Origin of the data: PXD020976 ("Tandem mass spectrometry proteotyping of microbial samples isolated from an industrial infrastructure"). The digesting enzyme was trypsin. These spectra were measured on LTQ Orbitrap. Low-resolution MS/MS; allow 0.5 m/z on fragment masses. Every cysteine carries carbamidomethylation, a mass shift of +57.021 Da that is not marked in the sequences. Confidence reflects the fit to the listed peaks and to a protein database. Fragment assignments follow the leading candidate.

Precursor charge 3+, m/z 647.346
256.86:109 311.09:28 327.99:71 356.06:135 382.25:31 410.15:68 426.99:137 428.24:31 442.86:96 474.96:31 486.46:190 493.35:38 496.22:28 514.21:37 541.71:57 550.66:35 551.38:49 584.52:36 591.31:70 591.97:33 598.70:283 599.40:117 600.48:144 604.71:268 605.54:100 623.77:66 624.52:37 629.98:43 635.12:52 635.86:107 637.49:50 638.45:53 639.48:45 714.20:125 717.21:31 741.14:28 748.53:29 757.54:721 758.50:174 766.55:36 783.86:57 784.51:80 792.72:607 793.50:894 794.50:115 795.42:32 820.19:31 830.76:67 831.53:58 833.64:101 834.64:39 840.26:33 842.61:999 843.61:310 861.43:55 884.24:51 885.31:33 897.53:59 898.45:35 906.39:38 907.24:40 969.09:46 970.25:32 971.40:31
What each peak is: 884.24 y8; 442.86 y8^2+; 486.46 y9^2+ +S; 550.66 y10^2+ +E; 600.48 y11^2+ +V; 757.54 y14^2+ +SQV; 792.72 y15^2+ +A; 842.61 y16^2+ +V; 906.39 y17^2+ +Q; 604.71 y17^3+; 256.86 b3 +AGQ; 356.06 b4 +V; 426.99 b5 +A; 514.21 b6 +S; 741.14 b8 +QV; 840.26 b9 +V; 885.31 y8 13C
ID: AGQVASQVVESPAGYHVIK - confident, 99%
PTMs: none; Molecular formula: C86H138N24O27; Theoretical neutral mass: 1939.0163 Da; Bond coverage: 9 of 18; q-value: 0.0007; Source protein: Chaperone SurA (surA, A0A7X2HL35); Residues: 320-338; Residues whose order the peaks leave open: A1-G2, Q7-V8, P12-K19